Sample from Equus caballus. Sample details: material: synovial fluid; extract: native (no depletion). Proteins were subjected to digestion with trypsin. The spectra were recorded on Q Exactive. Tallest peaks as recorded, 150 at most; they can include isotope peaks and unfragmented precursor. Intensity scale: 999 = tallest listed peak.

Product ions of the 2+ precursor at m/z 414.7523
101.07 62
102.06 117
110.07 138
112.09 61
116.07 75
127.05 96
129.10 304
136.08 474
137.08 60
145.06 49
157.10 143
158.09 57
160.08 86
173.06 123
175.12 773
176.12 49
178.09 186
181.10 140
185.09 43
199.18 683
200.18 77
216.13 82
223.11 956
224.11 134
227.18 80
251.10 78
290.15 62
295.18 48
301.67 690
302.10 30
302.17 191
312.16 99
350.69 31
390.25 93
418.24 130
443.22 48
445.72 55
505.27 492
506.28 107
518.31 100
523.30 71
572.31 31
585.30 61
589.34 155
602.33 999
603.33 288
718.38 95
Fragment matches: y_1 (175.12), y_2 (290.15), y_3 (418.24), y_4 (505.27), y_5 (602.33), y_5^2+ (301.67), b_2 (227.18), y_1-NH3 (158.09), y_5-NH3 (585.30), a_2 (199.18), int PS-CO (157.10), int PS (185.09), int SK (216.13), imm R-NH3 (112.09), y_1 iso1 (176.12), a_2 iso1 (200.18), y_5^2+ iso1 (302.17), y_4 iso1 (506.28), y_5 iso1 (603.33)
ID: LLPSKDR
Conf.: confident, 99%
Theoretical neutral mass: 827.4865 Da; Share of listed intensity explained: 56%; Cleavages seen: 5 of 6; Observed mass: 827.490 Da